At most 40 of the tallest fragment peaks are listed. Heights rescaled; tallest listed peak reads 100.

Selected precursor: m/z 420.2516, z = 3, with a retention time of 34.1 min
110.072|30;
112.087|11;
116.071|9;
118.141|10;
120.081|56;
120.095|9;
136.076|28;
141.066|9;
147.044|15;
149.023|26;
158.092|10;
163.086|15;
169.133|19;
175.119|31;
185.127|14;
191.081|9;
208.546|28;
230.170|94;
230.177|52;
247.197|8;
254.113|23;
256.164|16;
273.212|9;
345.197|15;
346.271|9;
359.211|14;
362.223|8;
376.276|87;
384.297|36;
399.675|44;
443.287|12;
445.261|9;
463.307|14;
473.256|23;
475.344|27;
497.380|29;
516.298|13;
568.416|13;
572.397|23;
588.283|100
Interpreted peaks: 588.28 b3, 230.17 tag ion, 376.28 y1, 475.34 y2, 572.40 y3, 473.26 b2, 345.20 b1, 445.26 a2
Proposed peptide: [TMT6plex]-DQDVPVK[TMT6plex], 99%
Mods: a TMT 6/10/11-plex tag on the N-terminus and a TMT 6/10/11-plex tag on K7; Calculated mass: 1257.7334 Da; Error: -0.4 ppm; Explained intensity: 37%; Bond coverage: 6 of 6; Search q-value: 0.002; Protein match: Protocadherin Fat 1 (FAT1, Q14517); Position in protein: 1536-1542; Observed mass: 1257.733 Da

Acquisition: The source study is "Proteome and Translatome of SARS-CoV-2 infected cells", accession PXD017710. The sample under study is from Homo sapiens. Conditions of this sample: run type: fraction series; material: cells; fraction: 2. Protease for the digest: trypsin. The instrument was Q Exactive HF, and the fragmentation method was HCD.